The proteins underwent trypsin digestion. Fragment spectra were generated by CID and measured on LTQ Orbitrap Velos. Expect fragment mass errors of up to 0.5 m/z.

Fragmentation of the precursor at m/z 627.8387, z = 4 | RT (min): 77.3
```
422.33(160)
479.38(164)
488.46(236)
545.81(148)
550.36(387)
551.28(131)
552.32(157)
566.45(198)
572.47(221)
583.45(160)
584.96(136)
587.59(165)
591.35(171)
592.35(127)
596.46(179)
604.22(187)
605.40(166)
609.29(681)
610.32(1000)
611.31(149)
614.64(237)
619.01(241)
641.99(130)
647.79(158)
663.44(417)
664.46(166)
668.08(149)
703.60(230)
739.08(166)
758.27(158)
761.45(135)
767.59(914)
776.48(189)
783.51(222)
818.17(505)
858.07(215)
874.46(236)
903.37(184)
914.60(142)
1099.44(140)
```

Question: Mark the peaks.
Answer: 422.33 is y3; 550.36 is y4; 663.44 is y5; 776.48 is y6; 668.08 is y12^2+; 703.60 is y13^2+; 739.08 is y14^2+; 767.59 is y15^2+; 818.17 is y16^2+; 903.37 is y18^2+; 761.45 is b8; 552.32 is b12^2+; 858.07 is b19-H2O^2+; 914.60 is b20-H2O^2+; 874.46 is b9 or y17^2+; 551.28 is y4 isotope; 664.46 is y5 isotope

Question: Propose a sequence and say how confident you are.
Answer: {"AASEFVVGLTGAASATVEALIQQFK": "very strong"}

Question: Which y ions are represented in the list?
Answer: y3, y4, y5, y6, y12, y13, y14, y15, y16 and y18.

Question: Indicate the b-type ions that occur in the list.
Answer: b8 and b12.

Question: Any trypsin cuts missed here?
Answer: None were missed.